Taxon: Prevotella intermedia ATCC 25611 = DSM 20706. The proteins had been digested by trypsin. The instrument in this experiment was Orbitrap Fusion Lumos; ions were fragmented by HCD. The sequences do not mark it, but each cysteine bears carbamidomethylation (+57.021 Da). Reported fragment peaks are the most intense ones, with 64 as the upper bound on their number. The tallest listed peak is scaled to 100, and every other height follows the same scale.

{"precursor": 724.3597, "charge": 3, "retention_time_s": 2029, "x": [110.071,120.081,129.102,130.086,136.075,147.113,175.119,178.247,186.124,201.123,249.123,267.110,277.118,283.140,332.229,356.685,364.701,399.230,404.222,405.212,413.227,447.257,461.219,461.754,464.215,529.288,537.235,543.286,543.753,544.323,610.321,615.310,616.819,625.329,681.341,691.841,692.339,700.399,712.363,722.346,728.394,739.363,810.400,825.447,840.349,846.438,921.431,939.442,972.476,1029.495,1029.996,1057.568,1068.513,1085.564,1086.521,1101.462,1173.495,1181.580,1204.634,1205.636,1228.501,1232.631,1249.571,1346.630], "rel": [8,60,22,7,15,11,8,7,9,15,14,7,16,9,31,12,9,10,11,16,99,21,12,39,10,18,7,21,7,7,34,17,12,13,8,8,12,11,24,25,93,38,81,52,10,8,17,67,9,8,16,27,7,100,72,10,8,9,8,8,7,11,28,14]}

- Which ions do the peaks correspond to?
  147.113 y1, 332.229 y3, 447.257 y4, 610.321 y5, 739.363 y6, 810.400 y7, 939.442 y8, 1086.521 y9, 1249.571 y10, 1346.630 y11, 722.346 y12^2, 1029.495 y17^2, 201.123 b2, 728.394 b6, 364.701 b6^2, 825.447 b7, 413.227 b7^2, 461.754 b8^2, 1085.564 b9, 543.286 b9^2, 1232.631 b10, 616.819 b10^2, 681.341 b11^2, 129.102 y1-18, 130.086 y1-17, 921.431 y8-18, 461.219 y8-18^2, 404.222 b7-18^2, 700.399 a6, 1057.568 a9, 1204.634 a10, 186.124 GK internal, 249.123 FE-28 internal, 277.118 FE internal, 464.215 YDGK internal, 537.235 PYFE internal, 120.081 imm(F), 136.075 imm(Y), 1029.996 y17^2+i, 1205.636 a10+i

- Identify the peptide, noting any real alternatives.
  ISLREEPPYFEAEYDGKK (prob. 99%)

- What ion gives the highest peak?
  The annotation at m/z 1085.564 is b9, which stands for the first 9 residues (ISLREEPPY), charge 1+.

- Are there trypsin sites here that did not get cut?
  Total missed: 2 (after R4 and K17).